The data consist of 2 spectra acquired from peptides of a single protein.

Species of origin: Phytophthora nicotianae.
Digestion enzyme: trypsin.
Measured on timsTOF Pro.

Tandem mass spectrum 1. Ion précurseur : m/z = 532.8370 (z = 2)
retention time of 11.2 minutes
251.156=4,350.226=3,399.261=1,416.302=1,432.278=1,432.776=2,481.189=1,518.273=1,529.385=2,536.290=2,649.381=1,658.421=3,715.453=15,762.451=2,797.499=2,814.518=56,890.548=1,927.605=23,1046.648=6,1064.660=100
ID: HLVGEIIKR
Match probability: 99%
Peak assignments: 251.156 is b2 | 350.226 is b3 | 416.302 is y3 | 518.273 is b5-H2O | 529.385 is y4 | 536.290 is b5 | 649.381 is b6 | 658.421 is y5 | 715.453 is y6 | 762.451 is b7 | 797.499 is y7-NH3 | 814.518 is y7 | 890.548 is b8 | 927.605 is y8 | 1064.660 is p

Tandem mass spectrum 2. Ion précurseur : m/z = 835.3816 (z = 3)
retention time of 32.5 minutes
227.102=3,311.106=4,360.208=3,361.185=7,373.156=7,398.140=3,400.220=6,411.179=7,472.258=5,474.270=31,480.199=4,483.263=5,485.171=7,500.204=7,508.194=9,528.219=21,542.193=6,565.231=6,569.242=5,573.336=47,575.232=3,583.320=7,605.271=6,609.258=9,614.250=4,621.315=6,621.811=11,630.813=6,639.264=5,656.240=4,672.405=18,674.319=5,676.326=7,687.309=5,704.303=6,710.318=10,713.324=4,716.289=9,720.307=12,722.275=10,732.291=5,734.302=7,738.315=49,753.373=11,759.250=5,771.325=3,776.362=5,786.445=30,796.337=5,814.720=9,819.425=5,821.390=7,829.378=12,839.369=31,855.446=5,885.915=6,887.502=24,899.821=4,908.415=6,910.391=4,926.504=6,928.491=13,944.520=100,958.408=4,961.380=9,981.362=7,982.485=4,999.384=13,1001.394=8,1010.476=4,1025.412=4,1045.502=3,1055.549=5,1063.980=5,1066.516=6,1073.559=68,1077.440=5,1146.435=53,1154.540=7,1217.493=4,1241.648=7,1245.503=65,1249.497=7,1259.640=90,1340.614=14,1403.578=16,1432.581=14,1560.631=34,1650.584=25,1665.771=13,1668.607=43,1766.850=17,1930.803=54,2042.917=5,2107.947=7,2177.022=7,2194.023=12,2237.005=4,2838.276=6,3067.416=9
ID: YM[+15.9949]SSGPVTC[+57.0215]M[+15.9949]VWEGTNVVLEGR
Match probability: 99%
Peak assignments: 311.106 is b2 | 361.185 is y3 | 398.140 is b3 | 474.270 is y4 | 485.171 is b4 | 508.194 is int VTC[+57.0215]M[+15.9949] | 542.193 is b5 | 573.336 is y5 | 621.315 is y11-H2O++ | 621.811 is y11-NH3++ | 672.405 is y6 | 674.319 is b7-CH4SO | 710.318 is a7 | 720.307 is b7-H2O | 738.315 is b7 | 753.373 is y13++ | 786.445 is y7 | 829.378 is p-H2O+++ | 839.369 is b8 | 887.502 is y8 | 926.504 is y9-H2O | 944.520 is y9 | 981.362 is b9-H2O | 999.384 is b9 | 1010.476 is y18++ | 1045.502 is y19-NH3++ | 1055.549 is y10-H2O | 1073.559 is y10 | 1146.435 is b10 | 1241.648 is y11-H2O | 1245.503 is b11 | 1259.640 is y11 | 1560.631 is b13 | 1665.771 is y14 | 1766.850 is y15 | 2177.022 is y20-NH3 | 2194.023 is y20

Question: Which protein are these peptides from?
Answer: Nucleoside diphosphate kinase (AM587_10009963, W2IY18).

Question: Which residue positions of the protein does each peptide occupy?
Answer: HLVGEIIKR (18-26), YMSSGPVTCMVWEGTNVVLEGR (66-87).

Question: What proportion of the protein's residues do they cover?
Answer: The peptides include 31 of the 151 residues of the protein (21%).